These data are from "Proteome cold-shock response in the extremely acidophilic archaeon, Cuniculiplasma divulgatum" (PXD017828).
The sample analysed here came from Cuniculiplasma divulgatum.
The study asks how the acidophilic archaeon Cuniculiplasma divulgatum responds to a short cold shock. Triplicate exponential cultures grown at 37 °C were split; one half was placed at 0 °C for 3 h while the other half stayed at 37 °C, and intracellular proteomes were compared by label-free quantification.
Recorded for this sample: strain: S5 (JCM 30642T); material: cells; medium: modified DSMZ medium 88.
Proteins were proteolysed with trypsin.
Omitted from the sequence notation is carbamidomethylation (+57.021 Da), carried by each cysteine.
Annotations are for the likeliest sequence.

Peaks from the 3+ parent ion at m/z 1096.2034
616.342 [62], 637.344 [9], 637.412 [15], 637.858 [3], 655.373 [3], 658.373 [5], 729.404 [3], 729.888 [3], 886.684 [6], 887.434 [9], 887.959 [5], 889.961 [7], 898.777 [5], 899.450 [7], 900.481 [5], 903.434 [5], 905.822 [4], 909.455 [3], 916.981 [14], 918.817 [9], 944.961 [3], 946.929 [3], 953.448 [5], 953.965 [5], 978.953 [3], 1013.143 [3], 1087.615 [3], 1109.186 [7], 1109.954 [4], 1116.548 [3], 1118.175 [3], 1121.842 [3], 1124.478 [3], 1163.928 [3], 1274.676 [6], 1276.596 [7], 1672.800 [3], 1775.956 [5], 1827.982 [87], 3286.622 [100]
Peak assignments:
1276.596: y11
1672.800: y15
655.373: b6
3286.622: prec
Proposed sequence: TQQILAEETGITDTIDPLAGSYYMEALTNK - 0.60
Observed mass: 3285.588 Da